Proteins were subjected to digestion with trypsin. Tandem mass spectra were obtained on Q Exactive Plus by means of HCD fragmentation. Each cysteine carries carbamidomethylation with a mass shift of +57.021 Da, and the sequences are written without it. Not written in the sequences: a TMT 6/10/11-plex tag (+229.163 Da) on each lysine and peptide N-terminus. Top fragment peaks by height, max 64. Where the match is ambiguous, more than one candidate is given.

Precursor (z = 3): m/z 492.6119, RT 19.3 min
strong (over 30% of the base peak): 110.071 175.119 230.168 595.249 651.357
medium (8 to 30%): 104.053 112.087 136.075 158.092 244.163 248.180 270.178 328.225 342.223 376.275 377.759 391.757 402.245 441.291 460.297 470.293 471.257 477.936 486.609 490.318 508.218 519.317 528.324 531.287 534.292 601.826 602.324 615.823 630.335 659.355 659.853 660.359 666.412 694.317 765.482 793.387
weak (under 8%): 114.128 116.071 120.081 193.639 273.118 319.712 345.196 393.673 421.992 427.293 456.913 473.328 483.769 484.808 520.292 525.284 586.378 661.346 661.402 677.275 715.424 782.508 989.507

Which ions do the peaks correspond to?
* 175.119 = y1
* 651.357 = b10++
* 595.249 = y5
* 230.168 = whole tag
* 694.317 = y6
* 391.757 = b5++
* 158.092 = y1-NH3
* 441.291 = b6++
* 528.324 = b8++
* 793.387 = y7
* 342.223 = b4++
* 666.412 = b4-NH3
* 470.293 = b2-NH3
* 508.218 = y4
* 486.609 = precursor-H2O+++
* 244.163 = b2++
* 112.087 = immonium R-NH3
* 765.482 = b5-NH3
* 519.317 = b8-H2O++
* 104.053 = immonium M
* 484.808 = b7++
* 989.507 = y9
* 273.118 = y2-NH3
* 193.639 = b1++
* 782.508 = b5

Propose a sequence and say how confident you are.
#1 RTPVVVSSMDR (99%)

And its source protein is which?
PAS domain S-box protein (E8L03_10195, A0ABX6NFA0), residues 113 to 123; the same sequence is also encoded elsewhere (other genes: 1).

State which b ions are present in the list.
b1, b2, b4, b5, b6, b7, b8 and b10.

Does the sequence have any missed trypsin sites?
The number of missed sites is 1: after R1.

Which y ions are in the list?
y1, y4, y5, y6, y7 and y9.